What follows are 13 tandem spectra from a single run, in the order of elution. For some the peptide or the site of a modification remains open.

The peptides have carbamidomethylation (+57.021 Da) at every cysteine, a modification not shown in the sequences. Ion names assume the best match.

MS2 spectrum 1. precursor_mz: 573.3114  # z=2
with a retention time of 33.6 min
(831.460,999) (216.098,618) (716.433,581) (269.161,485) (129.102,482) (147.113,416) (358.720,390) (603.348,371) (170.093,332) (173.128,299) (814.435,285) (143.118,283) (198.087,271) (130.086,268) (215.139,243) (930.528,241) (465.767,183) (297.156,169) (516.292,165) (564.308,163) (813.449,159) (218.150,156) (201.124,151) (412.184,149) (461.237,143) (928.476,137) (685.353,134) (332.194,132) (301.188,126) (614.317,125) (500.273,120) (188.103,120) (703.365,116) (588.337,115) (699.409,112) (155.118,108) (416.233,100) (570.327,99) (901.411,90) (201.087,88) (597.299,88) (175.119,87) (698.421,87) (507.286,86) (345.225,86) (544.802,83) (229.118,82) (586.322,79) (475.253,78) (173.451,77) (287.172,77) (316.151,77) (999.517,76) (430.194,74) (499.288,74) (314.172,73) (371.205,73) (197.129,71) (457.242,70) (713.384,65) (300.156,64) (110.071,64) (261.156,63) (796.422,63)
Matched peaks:
147.113 → y1
218.150 → y2
332.194 → y3
461.237 → y4
603.348 → y5
716.433 → y6
358.720 → y6²⁺
831.460 → y7
416.233 → y7²⁺
930.528 → y8
465.767 → y8²⁺
516.292 → y9²⁺
544.802 → y10²⁺
216.098 → b3
430.194 → b5
814.435 → b8
928.476 → b9
999.517 → b10
129.102 → y1-H2O
130.086 → y1-NH3
201.124 → y2-NH3
586.322 → y5-NH3
698.421 → y6-H2O
699.409 → y6-NH3
813.449 → y7-H2O
507.286 → y9-H2O²⁺
198.087 → b3-H2O
297.156 → b4-H2O
412.184 → b5-H2O
796.422 → b8-H2O
188.103 → a3
564.308 → precursor-H2O²⁺
229.118 → int DI
316.151 → int TVD
457.242 → int K(me)ENA
499.288 → int IK(me)EN
500.273 → int DIK(me)E
Putative peptide: GGTVDIK(me)ENAK - 0.55; else GGTVDIKE(me)NAK - 0.35

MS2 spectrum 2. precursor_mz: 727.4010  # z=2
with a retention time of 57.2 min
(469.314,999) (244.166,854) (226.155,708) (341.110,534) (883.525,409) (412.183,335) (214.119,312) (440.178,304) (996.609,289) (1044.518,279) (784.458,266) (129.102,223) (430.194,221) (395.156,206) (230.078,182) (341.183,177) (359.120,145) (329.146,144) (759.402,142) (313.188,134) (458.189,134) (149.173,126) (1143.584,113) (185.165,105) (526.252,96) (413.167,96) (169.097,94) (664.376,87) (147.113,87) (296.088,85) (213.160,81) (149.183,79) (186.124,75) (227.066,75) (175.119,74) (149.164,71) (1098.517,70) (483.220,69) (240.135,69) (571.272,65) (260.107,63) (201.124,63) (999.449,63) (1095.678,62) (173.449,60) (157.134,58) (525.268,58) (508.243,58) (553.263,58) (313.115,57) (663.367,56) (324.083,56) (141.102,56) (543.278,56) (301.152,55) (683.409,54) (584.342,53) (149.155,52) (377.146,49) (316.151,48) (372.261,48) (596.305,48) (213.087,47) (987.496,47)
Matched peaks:
147.113 → y1
244.166 → y2
372.261 → y3
469.314 → y4
584.342 → y5
683.409 → y6
784.458 → y7
883.525 → y8
996.609 → y9
1095.678 → y10
359.120 → b3
458.189 → b4
571.272 → b5
129.102 → y1-H2O
226.155 → y2-H2O
227.066 → b2-H2O
341.110 → b3-H2O
440.178 → b4-H2O
553.263 → b5-H2O
430.194 → a4
543.278 → a5
185.165 → int VI-CO
186.124 → int NV-CO
201.124 → int VT
213.087 → int DP
213.160 → int VI
214.119 → int NV
230.078 → int N(deam)N
316.151 → int TVD
329.146 → int N(deam)NV
341.183 → int DPK
Putative peptide: EN(deam)NVIVTVDPKPK - 0.60; else ENN(deam)VIVTVDPKPK - 0.35

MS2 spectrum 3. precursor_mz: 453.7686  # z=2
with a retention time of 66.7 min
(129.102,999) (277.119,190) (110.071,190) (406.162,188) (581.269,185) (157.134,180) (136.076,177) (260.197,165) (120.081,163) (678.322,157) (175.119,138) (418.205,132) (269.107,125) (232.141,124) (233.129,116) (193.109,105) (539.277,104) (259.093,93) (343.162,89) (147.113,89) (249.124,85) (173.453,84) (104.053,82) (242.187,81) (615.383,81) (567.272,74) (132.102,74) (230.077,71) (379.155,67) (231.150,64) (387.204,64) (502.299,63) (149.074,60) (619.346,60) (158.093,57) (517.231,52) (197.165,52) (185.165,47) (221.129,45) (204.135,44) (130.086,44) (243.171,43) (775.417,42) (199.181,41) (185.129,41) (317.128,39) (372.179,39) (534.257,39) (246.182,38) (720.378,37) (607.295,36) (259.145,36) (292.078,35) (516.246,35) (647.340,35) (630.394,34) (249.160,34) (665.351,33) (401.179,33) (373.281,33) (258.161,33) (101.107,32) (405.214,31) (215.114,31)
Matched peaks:
132.102 → y1
260.197 → y2
373.281 → y3
405.214 → b3
534.257 → b4
647.340 → b5
242.187 → y2-H2O
243.171 → y2-NH3
258.161 → b2-H2O
259.145 → b2-NH3
387.204 → b3-H2O
516.246 → b4-H2O
517.231 → b4-NH3
101.107 → a1
619.346 → a5
120.081 → F immonium
Putative peptide: KFEELKI - 0.50; else another sequence or form - 0.50

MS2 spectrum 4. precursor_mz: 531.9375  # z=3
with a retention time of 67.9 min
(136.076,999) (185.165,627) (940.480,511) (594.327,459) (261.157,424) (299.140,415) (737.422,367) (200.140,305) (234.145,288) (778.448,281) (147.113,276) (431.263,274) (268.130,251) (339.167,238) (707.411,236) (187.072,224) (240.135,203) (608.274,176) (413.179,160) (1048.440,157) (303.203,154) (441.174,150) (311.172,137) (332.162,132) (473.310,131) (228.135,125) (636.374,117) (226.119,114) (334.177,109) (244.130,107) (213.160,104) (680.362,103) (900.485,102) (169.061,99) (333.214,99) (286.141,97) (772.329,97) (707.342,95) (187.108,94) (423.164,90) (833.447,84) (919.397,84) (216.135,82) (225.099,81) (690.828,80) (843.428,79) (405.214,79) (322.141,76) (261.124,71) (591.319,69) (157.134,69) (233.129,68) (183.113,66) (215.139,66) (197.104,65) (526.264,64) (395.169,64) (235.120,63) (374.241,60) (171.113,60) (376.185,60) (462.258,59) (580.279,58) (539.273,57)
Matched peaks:
147.113 → y1
234.145 → y2
333.214 → y3
462.258 → y4
680.362 → y6
843.428 → y7
940.480 → y8
539.273 → y9²⁺
690.828 → y12²⁺
213.160 → b2
216.135 → y2-H2O
591.319 → y5-H2O
185.165 → a2
332.162 → int PYA
376.185 → int FEV
441.174 → int DTSH
608.274 → int PYAFE
707.342 → int PYAFEV
136.076 → Y immonium
Putative peptide: VIDTSHPYAFEVSK picked at isotope +1 - 0.50; else IVDTSHPYAFEVSK picked at isotope +1 - 0.45

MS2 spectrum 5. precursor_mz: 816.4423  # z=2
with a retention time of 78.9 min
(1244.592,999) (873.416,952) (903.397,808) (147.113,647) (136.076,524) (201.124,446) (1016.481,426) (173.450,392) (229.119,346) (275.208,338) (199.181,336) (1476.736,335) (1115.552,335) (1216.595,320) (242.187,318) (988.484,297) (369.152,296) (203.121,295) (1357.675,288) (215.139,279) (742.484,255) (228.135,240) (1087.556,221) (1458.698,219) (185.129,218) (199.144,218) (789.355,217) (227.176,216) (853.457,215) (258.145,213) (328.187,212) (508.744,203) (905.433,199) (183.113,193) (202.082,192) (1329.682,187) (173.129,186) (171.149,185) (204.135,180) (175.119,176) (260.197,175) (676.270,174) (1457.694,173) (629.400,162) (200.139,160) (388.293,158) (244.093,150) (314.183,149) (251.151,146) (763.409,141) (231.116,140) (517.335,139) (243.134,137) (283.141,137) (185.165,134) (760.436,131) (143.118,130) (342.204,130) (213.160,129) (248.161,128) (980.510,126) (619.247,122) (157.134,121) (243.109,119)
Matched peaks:
147.113 → y1
275.208 → y2
388.293 → y3
517.335 → y4
369.152 → b3
619.247 → b5
676.270 → b6
789.355 → b7
903.397 → b8
1016.481 → b9
508.744 → b9²⁺
1115.552 → b10
1244.592 → b11
1357.675 → b12
988.484 → a9
1087.556 → a10
1216.595 → a11
1329.682 → a12
342.204 → int IVE
136.076 → Y immonium
Putative peptide: RN(-nh3)DSYGLNIVELKK - 0.70; else another sequence or form - 0.30

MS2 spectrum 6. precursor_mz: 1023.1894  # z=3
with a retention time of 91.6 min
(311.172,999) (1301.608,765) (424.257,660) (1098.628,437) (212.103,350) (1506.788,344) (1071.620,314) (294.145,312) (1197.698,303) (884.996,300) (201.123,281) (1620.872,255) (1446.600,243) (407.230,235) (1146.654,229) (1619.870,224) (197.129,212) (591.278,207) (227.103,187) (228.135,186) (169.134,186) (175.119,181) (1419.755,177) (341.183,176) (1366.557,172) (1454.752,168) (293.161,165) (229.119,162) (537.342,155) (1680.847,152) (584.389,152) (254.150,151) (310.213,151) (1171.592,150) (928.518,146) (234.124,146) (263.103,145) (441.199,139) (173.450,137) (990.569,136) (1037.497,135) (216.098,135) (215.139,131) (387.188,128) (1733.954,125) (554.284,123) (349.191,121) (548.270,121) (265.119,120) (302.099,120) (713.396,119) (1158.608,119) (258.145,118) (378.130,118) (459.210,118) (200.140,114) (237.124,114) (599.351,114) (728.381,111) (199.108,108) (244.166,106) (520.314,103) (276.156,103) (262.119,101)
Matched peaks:
244.166 → y2
599.351 → y6
713.396 → y7
1171.592 → y11
1454.752 → y14
1680.847 → y16
341.183 → y3-NH3
Putative peptide: ANLNGYGIASTQPVPEPSVETEVNAGINPK picked at isotope +1 - 0.50; else ANLN(deam)GYGIASTQPVPEPSVETEVNAGINPK - 0.05; else another sequence or form - 0.45

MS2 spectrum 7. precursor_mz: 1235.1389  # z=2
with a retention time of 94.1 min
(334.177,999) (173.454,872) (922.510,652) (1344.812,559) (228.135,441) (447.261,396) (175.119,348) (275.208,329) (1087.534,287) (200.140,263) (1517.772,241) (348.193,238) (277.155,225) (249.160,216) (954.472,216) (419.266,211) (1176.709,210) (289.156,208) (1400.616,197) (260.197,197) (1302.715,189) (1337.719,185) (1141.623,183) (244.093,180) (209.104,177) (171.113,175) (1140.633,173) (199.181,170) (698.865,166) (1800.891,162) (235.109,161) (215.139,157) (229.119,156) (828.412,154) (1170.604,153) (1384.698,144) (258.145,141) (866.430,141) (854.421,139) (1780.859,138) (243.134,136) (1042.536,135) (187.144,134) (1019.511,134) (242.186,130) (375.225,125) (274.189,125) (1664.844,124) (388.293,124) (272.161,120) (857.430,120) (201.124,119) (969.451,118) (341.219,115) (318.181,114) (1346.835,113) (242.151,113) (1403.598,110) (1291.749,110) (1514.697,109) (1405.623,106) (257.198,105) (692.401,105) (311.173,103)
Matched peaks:
275.208 → y2
388.293 → y3
1176.709 → y9
1291.749 → y10
1664.844 → y13
171.113 → b2
334.177 → b3
447.261 → b4
257.198 → y2-H2O
419.266 → a4
348.193 → int AYL
Putative peptide: VAYLIEDEEDDIRNIEYIKK picked at isotope +1 - 0.90

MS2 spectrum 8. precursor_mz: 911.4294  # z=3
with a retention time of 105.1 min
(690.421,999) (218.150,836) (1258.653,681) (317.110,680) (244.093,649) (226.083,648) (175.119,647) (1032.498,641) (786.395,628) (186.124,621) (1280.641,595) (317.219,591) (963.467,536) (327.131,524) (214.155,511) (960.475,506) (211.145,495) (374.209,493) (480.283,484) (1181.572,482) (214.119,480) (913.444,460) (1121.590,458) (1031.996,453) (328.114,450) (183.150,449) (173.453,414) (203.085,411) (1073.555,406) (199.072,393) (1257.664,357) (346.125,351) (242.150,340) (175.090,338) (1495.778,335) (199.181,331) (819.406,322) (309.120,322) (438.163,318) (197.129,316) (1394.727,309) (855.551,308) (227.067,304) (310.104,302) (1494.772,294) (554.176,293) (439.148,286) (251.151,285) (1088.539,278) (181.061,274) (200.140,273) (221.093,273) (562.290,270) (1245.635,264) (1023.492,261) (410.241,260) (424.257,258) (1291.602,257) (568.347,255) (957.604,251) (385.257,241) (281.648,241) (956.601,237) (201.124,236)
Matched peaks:
218.150 → y2
317.219 → y3
480.283 → y4
690.421 → y6
1121.590 → y10
1258.653 → y11
244.093 → b2
200.140 → y2-H2O
201.124 → y2-NH3
226.083 → b2-H2O
227.067 → b2-NH3
327.131 → b3-H2O
328.114 → b3-NH3
346.125 → int TED
374.209 → int PLY
Putative peptide: ENTEDYGYEFLLHSN(deam)TQPLYVAK - 0.75; else ENTEDYGYEFLLHSNTQ(deam)PLYVAK - 0.10

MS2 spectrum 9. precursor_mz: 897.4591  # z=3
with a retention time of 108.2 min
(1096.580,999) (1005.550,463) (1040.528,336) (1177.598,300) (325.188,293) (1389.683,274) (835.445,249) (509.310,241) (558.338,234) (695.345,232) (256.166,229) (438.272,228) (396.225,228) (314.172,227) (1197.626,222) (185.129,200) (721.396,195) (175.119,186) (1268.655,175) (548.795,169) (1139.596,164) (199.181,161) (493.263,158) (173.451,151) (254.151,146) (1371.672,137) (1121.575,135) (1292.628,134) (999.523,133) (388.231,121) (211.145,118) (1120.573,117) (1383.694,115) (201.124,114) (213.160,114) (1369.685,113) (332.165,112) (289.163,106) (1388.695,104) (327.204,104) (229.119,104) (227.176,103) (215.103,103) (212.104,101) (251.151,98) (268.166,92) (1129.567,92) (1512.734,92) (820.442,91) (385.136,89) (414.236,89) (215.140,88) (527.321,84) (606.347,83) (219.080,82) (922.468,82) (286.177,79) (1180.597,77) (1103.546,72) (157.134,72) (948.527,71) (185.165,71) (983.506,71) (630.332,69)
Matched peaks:
175.119 → y1
289.163 → y2
388.231 → y3
558.338 → y5
721.396 → y6
835.445 → y7
948.527 → y8
1005.550 → y9
1120.573 → y10
1177.598 → y11
1388.695 → y13
256.166 → b3
327.204 → b4
414.236 → b5
527.321 → b6
1103.546 → y10-NH3
1371.672 → y13-NH3
1129.567 → y22-H2O²⁺
396.225 → b5-H2O
509.310 → b6-H2O
268.166 → int IAT-H2O
286.177 → int IAT
1121.575 → y10 iso1
Putative peptide: AALASIIATNGGFNPNGN(deam)GLNYGLVNR picked at isotope +1 - 0.90

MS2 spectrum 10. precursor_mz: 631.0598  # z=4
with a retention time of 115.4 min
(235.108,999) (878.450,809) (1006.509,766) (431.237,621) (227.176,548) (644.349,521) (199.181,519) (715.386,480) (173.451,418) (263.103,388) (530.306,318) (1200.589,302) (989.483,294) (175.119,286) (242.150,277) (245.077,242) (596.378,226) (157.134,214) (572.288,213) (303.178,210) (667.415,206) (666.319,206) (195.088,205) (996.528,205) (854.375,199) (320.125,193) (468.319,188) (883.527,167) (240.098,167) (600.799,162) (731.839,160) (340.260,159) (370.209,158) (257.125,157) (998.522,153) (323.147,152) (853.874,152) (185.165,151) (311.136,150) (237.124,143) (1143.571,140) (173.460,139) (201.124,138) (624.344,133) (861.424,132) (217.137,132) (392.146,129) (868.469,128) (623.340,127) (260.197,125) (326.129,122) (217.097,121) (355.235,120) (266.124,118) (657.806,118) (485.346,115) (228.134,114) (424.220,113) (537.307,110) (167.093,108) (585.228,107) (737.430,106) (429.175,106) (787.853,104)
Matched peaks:
175.119 → y1
303.178 → y2
431.237 → y3
530.306 → y4
644.349 → y5
715.386 → y6
878.450 → y7
1006.509 → y8
1143.571 → y9
572.288 → y9²⁺
1200.589 → y10
600.799 → y10²⁺
666.319 → y11²⁺
731.839 → y12²⁺
853.874 → y14²⁺
227.176 → b2
340.260 → b3
468.319 → b4
596.378 → b5
667.415 → b6
861.424 → y7-NH3
989.483 → y8-NH3
657.806 → y11-NH3²⁺
787.853 → y13-NH3²⁺
199.181 → a2
167.093 → int GH-CO
195.088 → int GH
228.134 → int VQ
235.108 → int YA
242.150 → int LQ
245.077 → int DE
257.125 → int QQ
263.103 → int FD
266.124 → int HQ
323.147 → int GHQ
326.129 → int MGH
355.235 → int LLQ
370.209 → int LQQ
392.146 → int FDE
854.375 → y14²⁺ iso1
Putative peptide: ILLQQAFDEMMGHQYANVQQR picked at isotope +1 - 0.99

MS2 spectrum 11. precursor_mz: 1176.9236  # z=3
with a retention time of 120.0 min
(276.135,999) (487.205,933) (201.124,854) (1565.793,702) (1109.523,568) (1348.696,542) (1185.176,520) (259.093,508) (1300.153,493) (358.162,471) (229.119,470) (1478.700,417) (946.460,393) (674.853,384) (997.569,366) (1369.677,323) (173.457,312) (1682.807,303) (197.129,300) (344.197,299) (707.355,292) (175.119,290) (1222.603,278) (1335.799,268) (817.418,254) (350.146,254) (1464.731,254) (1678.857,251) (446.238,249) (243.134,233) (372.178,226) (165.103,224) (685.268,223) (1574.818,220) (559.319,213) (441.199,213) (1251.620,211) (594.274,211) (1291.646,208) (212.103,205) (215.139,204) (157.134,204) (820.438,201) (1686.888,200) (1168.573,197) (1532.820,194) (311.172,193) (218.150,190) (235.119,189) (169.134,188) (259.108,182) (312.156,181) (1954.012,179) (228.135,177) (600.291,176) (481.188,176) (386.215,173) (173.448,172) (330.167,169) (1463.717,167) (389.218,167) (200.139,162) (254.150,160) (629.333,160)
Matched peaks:
218.150 → y2
446.238 → y4
559.319 → y5
1348.696 → y12
674.853 → y12²⁺
1463.717 → y13
1251.620 → y23²⁺
1300.153 → y24²⁺
1464.731 → y27²⁺
229.119 → b2
358.162 → b3
487.205 → b4
600.291 → b5
200.139 → y2-H2O
1291.646 → y24-NH3²⁺
1682.807 → b31-NH3²⁺
201.124 → a2
330.167 → a3
350.146 → int PHD
372.178 → int IEE
481.188 → int PHDM
594.274 → int PHDML
707.355 → int PHDMLL
Putative peptide: DIEEISELPHDMLLLTGGTN(deam)GGNREYILNNAK picked at isotope +1 - 0.90

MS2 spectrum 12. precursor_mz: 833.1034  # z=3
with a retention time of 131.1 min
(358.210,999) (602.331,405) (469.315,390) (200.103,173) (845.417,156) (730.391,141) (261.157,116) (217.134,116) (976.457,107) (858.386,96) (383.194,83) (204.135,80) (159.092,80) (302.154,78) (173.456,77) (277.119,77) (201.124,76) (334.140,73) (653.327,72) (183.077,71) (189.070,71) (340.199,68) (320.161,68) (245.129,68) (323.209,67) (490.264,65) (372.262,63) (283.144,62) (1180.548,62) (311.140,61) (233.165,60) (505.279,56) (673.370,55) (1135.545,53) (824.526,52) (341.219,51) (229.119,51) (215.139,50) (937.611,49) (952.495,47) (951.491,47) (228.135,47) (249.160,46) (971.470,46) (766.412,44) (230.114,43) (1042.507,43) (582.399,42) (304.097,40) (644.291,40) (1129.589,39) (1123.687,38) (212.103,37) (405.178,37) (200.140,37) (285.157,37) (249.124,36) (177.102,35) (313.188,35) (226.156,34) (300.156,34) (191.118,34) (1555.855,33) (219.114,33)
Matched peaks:
372.262 → y3
469.315 → y4
582.399 → y5
824.526 → y7
937.611 → y8
1123.687 → y9
1555.855 → y13
189.070 → b2
302.154 → b3
159.092 → W immonium
Putative peptide: MGIYFITDPDGYWLEILPPKK picked at isotope +1 - 0.90

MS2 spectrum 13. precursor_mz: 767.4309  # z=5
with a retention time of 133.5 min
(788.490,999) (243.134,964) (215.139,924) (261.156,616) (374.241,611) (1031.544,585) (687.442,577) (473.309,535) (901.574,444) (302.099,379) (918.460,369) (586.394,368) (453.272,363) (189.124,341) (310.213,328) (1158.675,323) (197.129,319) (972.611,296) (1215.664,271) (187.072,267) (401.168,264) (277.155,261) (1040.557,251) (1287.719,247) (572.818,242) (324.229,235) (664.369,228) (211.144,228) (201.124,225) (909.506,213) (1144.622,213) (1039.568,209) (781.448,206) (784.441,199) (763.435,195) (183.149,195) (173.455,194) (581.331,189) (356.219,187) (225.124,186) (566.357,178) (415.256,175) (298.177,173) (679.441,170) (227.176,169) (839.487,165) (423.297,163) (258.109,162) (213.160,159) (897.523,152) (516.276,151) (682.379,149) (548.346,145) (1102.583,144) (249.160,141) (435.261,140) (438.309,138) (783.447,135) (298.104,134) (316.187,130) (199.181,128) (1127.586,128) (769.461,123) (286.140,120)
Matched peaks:
261.156 → y2
374.241 → y3
473.309 → y4
586.394 → y5
687.442 → y6
788.490 → y7
901.574 → y8
972.611 → y9
1158.675 → y11
1287.719 → y12
243.134 → b2
356.219 → b3
453.272 → b4
566.357 → b5
679.441 → b6
225.124 → b2-H2O
435.261 → b4-H2O
548.346 → b5-H2O
215.139 → a2
183.149 → int LP-CO
187.072 → int AD
197.129 → int PV
199.181 → int LL-CO
201.124 → int TV
211.144 → int LP
213.160 → int VL
227.176 → int LL
258.109 → int EQ
286.140 → int VAD
298.177 → int LTT-H2O
302.099 → int ADD
310.213 → int PVL
316.187 → int LTT
324.229 → int LLP
401.168 → int VADD
415.256 → int TTLV
423.297 → int PVLI
438.309 → int KPVL
581.331 → int PLLEQ
682.379 → int PLLEQT
Putative peptide: ELLPLLEQTVQMSKPVLIVADDIEGEALTTLVINK - 0.85; else another sequence or form - 0.15

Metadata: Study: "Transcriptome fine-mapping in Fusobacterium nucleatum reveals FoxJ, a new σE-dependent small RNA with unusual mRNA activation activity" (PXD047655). Species of origin: Fusobacterium nucleatum subsp. nucleatum ATCC 23726. Sample conditions: strain: ATCC 23726; material: cells; genome: NZ_CP028109.1. The digest was prepared with trypsin. Note that the data were acquired on Orbitrap Fusion with HCD fragmentation.